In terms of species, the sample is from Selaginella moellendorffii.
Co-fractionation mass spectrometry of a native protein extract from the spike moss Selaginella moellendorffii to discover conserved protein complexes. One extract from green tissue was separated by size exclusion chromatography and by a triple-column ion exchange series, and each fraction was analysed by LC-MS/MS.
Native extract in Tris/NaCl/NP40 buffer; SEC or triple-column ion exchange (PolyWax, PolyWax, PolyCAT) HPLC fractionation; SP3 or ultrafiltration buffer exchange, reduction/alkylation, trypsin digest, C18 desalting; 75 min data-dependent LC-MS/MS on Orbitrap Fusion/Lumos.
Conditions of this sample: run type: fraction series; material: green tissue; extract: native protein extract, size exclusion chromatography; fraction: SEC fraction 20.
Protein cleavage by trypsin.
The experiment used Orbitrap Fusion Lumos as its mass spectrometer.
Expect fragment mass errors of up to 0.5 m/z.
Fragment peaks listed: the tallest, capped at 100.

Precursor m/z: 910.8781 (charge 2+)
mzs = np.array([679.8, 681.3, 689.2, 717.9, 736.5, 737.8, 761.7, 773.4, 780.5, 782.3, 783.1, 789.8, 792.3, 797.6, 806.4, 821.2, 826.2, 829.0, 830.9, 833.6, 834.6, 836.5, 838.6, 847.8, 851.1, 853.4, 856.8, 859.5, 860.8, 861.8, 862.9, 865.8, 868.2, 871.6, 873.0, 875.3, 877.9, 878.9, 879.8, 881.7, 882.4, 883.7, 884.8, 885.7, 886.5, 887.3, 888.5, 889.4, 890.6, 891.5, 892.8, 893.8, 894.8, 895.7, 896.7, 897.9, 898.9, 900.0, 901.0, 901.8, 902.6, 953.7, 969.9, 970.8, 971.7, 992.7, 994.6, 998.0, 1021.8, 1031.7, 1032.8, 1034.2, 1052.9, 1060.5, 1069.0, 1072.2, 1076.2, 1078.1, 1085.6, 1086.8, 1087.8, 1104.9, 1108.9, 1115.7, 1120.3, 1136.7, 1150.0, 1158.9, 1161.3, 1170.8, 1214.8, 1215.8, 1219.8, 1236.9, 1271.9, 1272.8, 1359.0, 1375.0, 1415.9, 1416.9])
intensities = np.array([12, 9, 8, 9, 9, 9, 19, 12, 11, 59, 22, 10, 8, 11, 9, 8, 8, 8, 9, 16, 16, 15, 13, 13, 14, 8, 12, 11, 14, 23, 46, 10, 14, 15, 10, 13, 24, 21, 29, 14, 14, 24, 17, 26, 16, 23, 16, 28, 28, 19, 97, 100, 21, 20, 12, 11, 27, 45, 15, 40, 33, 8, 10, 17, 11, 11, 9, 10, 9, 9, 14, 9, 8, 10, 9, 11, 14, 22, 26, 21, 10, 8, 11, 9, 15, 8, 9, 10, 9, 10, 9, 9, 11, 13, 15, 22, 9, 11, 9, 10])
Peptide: EEFGSGEDSSDTAQSFK
Certainty: 0.99
Calculated mass: 1819.7384 Da | Mass error: +1.8 ppm | Share of listed intensity explained: 6% | Bond coverage: 2 of 16 | Organism: Selaginella moellendorffii | Order not fixed by the main ion series: F3-D11, T12-K17
Assignments: 681.3 -> y_6, 782.3 -> y_15^2+, 901.8 -> precursor-H2O^2+